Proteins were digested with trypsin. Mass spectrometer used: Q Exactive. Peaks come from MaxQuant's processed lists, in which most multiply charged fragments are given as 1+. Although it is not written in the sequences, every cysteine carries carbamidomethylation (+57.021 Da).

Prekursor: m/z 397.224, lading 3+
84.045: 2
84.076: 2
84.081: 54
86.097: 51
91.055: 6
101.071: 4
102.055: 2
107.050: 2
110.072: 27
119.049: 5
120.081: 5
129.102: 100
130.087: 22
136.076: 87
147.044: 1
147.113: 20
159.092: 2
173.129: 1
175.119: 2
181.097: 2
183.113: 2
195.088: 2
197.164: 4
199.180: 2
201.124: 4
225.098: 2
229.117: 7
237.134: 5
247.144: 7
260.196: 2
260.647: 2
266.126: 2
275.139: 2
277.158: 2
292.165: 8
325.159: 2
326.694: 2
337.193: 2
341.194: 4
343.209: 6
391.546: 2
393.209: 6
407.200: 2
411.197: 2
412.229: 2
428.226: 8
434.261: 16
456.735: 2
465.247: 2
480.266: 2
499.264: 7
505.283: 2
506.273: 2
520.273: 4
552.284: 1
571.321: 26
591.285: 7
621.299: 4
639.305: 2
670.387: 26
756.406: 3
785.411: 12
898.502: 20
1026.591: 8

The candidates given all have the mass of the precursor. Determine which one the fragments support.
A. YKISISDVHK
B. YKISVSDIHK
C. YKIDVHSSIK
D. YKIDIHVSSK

C.

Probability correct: 99%
Matched peaks:
y1-H2O	129.102
imm Y	136.076
imm K-NH3	84.081
imm L/I	86.097
imm H	110.072
y6	670.387
y5	571.321
y1-NH3	130.087
y8	898.502
y1	147.113
y4	434.261
y7	785.411
y9	1026.591
b2	292.165
int. ID	229.117
y7++	393.209
int. VH	237.134
int. SI	201.124
b4	520.273
b6	756.406
y9-NH3++	505.283
b8-H2O++	456.735
b4++	260.647
y5-H2O++	277.158
b2-NH3	275.139
y6-H2O++	326.694
y2	260.196
int. VHSS	411.197
int. SI-H2O	183.113
int. HS	225.098
precursor-NH3+++	391.546
int. IDVH	465.247
int. SI-CO	173.129